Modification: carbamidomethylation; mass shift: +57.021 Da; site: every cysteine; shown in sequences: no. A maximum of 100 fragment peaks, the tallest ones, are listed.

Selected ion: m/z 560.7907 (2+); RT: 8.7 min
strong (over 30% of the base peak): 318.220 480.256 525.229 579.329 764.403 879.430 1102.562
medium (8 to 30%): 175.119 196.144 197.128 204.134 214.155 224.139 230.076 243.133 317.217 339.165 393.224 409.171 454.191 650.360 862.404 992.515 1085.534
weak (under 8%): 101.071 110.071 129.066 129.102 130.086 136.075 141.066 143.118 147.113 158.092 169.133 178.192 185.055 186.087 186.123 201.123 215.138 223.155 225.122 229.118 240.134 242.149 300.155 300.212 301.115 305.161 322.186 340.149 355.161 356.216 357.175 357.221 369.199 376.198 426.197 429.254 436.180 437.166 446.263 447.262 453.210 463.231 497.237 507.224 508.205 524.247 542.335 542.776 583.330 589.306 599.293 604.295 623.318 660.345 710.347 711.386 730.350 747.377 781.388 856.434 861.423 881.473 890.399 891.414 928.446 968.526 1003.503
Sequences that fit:
#1 QLDNAVSAFR - 99%
Calculated mass: 1119.5673 Da
Error: -0.4 ppm
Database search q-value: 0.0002
Assigned peaks: 175.119: y1; 322.186: y2; 393.224: y3; 480.256: y4; 579.329: y5; 650.360: y6; 764.403: y7; 879.430: y8; 992.515: y9; 242.149: b2; 357.175: b3; 158.092: y1-NH3; 305.161: y2-NH3; 376.198: y3-NH3; 463.231: y4-NH3; 747.377: y7-NH3; 861.423: y8-H2O; 862.404: y8-NH3; 224.139: b2-H2O; 225.122: b2-NH3; 339.165: b3-H2O; 340.149: b3-NH3; 453.210: b4-H2O; 454.191: b4-NH3; 524.247: b5-H2O; 525.229: b5-NH3; 623.318: b6-H2O; 710.347: b7-H2O; 781.388: b8-H2O; 928.446: b9-H2O; 101.071: a1; 214.155: a2; 186.087: internal-NA; 201.123: internal-LD-CO; 229.118: internal-LD; 230.076: internal-DN; 301.115: internal-DNA

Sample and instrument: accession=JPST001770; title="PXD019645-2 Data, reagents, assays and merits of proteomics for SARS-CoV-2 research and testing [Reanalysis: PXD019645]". The proteins underwent trypsin digestion. MS/MS acquired on Orbitrap Fusion Lumos.